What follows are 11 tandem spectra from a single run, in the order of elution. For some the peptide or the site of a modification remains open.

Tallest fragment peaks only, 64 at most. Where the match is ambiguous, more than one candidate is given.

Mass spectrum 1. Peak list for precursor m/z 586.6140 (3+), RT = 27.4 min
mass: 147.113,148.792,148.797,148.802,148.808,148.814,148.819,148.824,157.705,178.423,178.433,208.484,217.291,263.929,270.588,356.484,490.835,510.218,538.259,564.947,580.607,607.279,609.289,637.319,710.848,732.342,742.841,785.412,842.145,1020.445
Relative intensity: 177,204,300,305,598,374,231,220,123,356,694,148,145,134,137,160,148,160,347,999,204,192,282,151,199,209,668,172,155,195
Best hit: SGKGYNYSYKVSEM[+15.9949]K at M+1, probability 0.99
Matched peaks: 147.113 = y1; 510.218 = y4; 538.259 = y13+++; 564.947 = parent-CH4SO+++; 580.607 = parent-NH3+++; 607.279 = b6; 609.289 = y5; 732.342 = b13++; 742.841 = y12++; 1020.445 = b9

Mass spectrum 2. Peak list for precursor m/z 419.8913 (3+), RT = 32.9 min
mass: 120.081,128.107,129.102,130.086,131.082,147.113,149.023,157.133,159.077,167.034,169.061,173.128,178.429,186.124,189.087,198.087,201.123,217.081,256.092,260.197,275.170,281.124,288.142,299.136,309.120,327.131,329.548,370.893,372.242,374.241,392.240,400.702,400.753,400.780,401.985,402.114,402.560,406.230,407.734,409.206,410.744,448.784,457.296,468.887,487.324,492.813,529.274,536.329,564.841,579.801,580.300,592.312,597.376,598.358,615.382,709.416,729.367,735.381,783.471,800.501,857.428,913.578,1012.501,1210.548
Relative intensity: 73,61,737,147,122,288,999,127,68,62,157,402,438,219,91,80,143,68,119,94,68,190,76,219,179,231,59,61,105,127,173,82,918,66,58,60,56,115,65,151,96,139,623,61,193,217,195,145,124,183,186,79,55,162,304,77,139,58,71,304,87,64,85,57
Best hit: VTSIQHW[+31.9898]VQK, probability 0.85
Matched peaks: 129.102 = y1-H2O; 130.086 = y1-NH3; 147.113 = y1; 173.128 = a2; 201.123 = b2; 275.170 = y2; 288.142 = y4-NH3++; 374.241 = y3; 529.274 = y8++; 579.801 = y9++; 580.300 = y9++ M+1; 592.312 = y4; 729.367 = y5; 857.428 = y6

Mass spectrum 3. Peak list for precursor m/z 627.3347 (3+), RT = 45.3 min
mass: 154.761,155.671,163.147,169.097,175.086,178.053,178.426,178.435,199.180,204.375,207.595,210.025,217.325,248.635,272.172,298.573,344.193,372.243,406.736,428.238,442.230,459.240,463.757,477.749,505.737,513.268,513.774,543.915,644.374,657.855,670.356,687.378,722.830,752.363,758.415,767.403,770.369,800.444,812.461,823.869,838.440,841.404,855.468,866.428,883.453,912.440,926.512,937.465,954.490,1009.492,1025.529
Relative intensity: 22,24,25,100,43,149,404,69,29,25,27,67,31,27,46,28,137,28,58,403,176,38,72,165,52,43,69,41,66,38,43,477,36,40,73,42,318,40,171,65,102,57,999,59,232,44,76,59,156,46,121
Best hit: unassigned

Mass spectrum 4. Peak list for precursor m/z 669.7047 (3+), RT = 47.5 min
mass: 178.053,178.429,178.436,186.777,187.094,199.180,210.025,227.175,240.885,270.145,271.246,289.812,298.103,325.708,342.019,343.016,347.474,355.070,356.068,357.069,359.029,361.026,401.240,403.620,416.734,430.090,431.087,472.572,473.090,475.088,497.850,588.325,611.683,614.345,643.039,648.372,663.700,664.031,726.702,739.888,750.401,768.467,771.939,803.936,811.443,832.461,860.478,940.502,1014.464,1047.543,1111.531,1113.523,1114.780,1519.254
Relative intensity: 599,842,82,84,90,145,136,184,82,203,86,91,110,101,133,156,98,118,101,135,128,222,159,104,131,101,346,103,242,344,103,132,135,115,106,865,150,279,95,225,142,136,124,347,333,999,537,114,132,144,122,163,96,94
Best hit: SSILKCVQSTKPSLM[+15.9949]IQK, probability 0.90
Matched peaks: 270.145 = b3-H2O; 401.240 = b4; 416.734 = y7++; 588.325 = b11++; 611.683 = y16+++; 648.372 = y5; 663.700 = parent-H2O+++; 664.031 = parent-NH3+++; 739.888 = y13++; 771.939 = y14-CH4SO++; 803.936 = y14++; 832.461 = y7; 860.478 = y15++; 1047.543 = b10

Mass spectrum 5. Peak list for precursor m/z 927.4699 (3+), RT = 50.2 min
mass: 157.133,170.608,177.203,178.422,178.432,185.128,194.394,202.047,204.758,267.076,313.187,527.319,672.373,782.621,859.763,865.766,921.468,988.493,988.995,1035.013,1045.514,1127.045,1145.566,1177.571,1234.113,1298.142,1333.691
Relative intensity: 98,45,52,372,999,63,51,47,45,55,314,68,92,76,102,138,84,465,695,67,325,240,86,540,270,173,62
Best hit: AIQLTYNPDESSKPNM[+15.9949]IDAATLKSR at M+1, probability 0.85
Matched peaks: 157.133 = a2; 185.128 = b2; 313.187 = b3; 527.319 = b5; 672.373 = b6-H2O; 865.766 = y23+++; 921.468 = parent-NH3+++; 988.493 = y18++; 988.995 = y18++ M+1; 1045.514 = y19++; 1127.045 = y20++; 1145.566 = y21-CH4SO++; 1177.571 = y21++; 1234.113 = y22++; 1298.142 = y23++

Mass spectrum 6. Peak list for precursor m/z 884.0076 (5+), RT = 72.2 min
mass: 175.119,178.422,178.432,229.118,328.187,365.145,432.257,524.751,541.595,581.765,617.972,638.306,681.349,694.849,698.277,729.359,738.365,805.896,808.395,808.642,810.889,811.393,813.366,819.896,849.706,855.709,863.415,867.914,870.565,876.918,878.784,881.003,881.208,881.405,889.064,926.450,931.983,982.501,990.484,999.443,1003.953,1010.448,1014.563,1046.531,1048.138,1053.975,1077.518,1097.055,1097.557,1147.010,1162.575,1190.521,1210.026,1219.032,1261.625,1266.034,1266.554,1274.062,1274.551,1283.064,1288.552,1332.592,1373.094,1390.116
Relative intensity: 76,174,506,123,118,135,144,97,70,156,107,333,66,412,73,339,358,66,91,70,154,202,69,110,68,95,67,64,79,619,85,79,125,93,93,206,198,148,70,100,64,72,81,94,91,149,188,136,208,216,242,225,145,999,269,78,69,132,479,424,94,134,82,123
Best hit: YHM[+15.9949]KADSVVDLLSYNVQGSGETTYDHKNTFTLSC[+47.9847]DGSLR, probability 0.35
Matched peaks: 175.119 = y1; 229.118 = int. DL; 328.187 = int. VDL; 365.145 = int. SYN; 432.257 = y4; 581.765 = b10++; 617.972 = b16+++; 638.306 = b11++; 694.849 = b12++; 698.277 = y6; 729.359 = b13-H2O++; 738.365 = b13++; 810.889 = b14-H2O++; 811.393 = b14-H2O++ M+1; 819.896 = b14++; 855.709 = y23+++; 867.914 = b15-H2O++; 876.918 = b15++; 926.450 = b16++; 990.484 = b17++; 999.443 = y9; 1053.975 = y18++; 1147.010 = y20++; 1190.521 = y21++; 1210.026 = y22-H2O++; 1219.032 = y22++; 1274.062 = y23-H2O++; 1274.551 = y23-NH3++; 1283.064 = y23++; 1332.592 = y24++

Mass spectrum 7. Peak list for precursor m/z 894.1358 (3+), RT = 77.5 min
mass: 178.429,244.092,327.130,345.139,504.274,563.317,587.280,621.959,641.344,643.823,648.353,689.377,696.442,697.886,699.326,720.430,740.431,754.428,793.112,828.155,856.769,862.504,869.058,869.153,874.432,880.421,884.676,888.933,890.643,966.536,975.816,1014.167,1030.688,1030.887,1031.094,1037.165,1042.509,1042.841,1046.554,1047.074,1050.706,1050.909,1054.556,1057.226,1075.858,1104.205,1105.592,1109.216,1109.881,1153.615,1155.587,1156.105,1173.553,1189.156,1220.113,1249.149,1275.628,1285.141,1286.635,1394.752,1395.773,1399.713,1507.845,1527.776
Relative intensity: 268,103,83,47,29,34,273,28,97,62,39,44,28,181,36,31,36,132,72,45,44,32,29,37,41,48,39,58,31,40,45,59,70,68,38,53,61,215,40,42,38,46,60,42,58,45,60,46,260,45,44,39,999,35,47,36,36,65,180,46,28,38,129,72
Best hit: SPSQADINKIVQILPW[+15.9949]EQNEQVK, probability 0.35
Matched peaks: 244.092 = int. NE; 587.280 = y9++; 641.344 = b12++; 643.823 = y10++; 689.377 = b13-NH3++; 697.886 = b13++; 699.326 = b7; 754.428 = b14++; 874.432 = y7; 1054.556 = b10; 1105.592 = y18++; 1153.615 = b11; 1173.553 = y9; 1286.635 = y10; 1394.752 = b13; 1399.713 = y11; 1507.845 = b14; 1527.776 = y12

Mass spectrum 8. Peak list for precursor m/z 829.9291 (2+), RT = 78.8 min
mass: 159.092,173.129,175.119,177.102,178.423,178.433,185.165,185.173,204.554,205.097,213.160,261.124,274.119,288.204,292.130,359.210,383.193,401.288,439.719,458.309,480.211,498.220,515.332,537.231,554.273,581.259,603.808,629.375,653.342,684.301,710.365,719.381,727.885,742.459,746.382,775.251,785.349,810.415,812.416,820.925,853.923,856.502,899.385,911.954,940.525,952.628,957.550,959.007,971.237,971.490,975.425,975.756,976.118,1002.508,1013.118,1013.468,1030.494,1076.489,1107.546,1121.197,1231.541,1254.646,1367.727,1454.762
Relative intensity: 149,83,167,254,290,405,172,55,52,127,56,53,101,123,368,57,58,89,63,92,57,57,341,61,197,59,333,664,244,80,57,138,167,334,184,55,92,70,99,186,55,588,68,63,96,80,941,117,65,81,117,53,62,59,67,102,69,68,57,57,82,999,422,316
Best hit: GFSLD[-18.0106]EATNLNGGLLR, probability 0.55; else GFSLDE[-18.0106]ATNLNGGLLR, probability 0.35
Too few site-determining ions to place the modification firmly.
Matched peaks, taking the likeliest candidate: 175.119 = y1; 177.102 = a2; 205.097 = b2; 274.119 = b3-H2O; 288.204 = y2; 292.130 = b3; 401.288 = y3; 458.309 = y4; 515.332 = y5; 629.375 = y6; 684.301 = b7-H2O; 727.885 = y14++; 742.459 = y7; 785.349 = b8-H2O; 820.925 = parent-H2O++; 856.502 = y8; 899.385 = b9-H2O; 940.525 = y9-NH3; 957.550 = y9; 1013.468 = b10-NH3; 1030.494 = b10; 1254.646 = y12; 1367.727 = y13; 1454.762 = y14

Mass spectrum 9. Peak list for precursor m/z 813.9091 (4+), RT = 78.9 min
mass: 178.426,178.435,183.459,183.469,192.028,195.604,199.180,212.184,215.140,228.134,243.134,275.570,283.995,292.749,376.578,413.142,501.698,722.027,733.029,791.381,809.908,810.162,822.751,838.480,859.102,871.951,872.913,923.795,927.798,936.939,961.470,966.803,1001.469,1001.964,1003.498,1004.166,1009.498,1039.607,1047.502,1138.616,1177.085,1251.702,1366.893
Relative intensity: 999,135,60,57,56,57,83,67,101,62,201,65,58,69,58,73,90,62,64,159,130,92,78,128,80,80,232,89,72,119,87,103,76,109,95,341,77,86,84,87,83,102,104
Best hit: LELELRPTGEIEQYS[+27.9949]VSATYELQREDR, probability 0.15; else LELELRPTGEIEQYSVS[+27.9949]ATYELQREDR, probability 0.15; else LELELRPTGEIEQYSVSAT[+27.9949]YELQREDR, probability 0.05
Too few site-determining ions to place the modification firmly.
Matched peaks, taking the likeliest candidate: 215.140 = a2; 243.134 = b2; 791.381 = y13++; 872.913 = y14++; 936.939 = y15++; 1001.469 = y16++; 1001.964 = y16++ M+1; 1004.166 = y25+++; 1138.616 = b10; 1251.702 = b11

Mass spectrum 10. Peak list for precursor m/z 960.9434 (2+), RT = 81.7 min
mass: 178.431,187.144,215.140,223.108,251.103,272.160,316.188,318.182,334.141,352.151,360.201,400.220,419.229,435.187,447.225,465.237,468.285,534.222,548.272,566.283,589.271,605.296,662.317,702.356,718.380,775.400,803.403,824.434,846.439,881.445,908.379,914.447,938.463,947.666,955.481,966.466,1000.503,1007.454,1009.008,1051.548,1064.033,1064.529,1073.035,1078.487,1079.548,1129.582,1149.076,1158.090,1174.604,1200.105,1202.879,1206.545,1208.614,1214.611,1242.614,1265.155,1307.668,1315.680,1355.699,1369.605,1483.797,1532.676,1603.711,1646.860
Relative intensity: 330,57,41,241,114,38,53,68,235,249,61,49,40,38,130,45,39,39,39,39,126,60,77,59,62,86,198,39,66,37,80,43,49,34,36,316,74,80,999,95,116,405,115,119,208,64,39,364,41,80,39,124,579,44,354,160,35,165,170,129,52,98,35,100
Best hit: GFLAYYQAVDLDECASR, probability 0.85
Matched peaks: 318.182 = b3; 908.379 = y8; 914.447 = b8; 1007.454 = y9; 1078.487 = y10; 1206.545 = y11; 1369.605 = y12; 1532.676 = y13; 1603.711 = y14

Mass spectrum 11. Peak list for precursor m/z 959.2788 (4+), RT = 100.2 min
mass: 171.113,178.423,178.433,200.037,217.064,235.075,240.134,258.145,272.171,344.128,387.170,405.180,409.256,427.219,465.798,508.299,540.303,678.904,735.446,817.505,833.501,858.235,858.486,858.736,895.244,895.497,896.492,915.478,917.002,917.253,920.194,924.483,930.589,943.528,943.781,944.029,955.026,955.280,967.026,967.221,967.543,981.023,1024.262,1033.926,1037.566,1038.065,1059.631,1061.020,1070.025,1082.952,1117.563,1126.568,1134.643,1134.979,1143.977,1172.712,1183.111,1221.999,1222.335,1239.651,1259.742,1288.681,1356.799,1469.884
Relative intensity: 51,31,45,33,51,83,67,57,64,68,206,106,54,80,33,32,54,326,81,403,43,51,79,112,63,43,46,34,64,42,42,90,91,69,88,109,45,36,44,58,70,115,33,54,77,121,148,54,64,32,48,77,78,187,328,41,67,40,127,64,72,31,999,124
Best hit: AVSM[+15.9949]PS[+27.9949]FSILGSDVRVPSYTLILPSLELPVLHVPR, probability 0.10; else AVSM[+15.9949]PSFSILGSDVRVPS[+27.9949]YTLILPSLELPVLHVPR, probability 0.10; else AVSM[+15.9949]PSFS[+27.9949]ILGSDVRVPSYTLILPSLELPVLHVPR, probability 0.10; else AVSM[+15.9949]PSFSILGS[+27.9949]DVRVPSYTLILPSLELPVLHVPR, probability 0.10
Too few site-determining ions to place the modification firmly.
Matched peaks, taking the likeliest candidate: 171.113 = b2; 217.064 = int. SM[+15.9949]-H2O; 235.075 = int. SM[+15.9949]; 240.134 = b3-H2O; 258.145 = b3; 272.171 = y2; 387.170 = b4-H2O; 405.180 = b4; 409.256 = y7++; 427.219 = int. PSLE; 465.798 = y8++; 508.299 = y4; 540.303 = int. PSLEL; 678.904 = y12++; 735.446 = y13++; 817.505 = y7; 833.501 = y22+++; 930.589 = y8; 955.026 = parent-NH3++++; 955.280 = parent-NH3++++ M+1; 1024.262 = y28+++; 1059.631 = y9; 1061.020 = b20-H2O++; 1070.025 = b20++; 1117.563 = b21-H2O++; 1126.568 = b21++; 1143.977 = y31+++; 1172.712 = y10; 1183.111 = b22++; 1221.999 = y33+++; 1222.335 = y33+++ M+1; 1239.651 = b23++; 1259.742 = y11; 1356.799 = y12; 1469.884 = y13

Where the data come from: Sample source (organism): Homo sapiens. Synovial fluid from rheumatoid arthritis patients was subjected to immunoprecipitation with monoclonal anti-citrullinated protein antibodies (E4, L2, and the non-citrulline-binding mutant E4m) to identify captured proteins. Immunoprecipitated proteins in 2 M urea, reduced with DTT, alkylated with iodoacetamide, digested with LysC then trypsin, C18 desalted. Label-free nanoLC 80 min gradient on Orbitrap Fusion Lumos. Experimental condition: material: synovial fluid, immunoprecipitated; clinical group: rheumatoid arthritis. Proteolysis was carried out with trypsin. MS2 spectra: HCD, acquired on Orbitrap Fusion Lumos.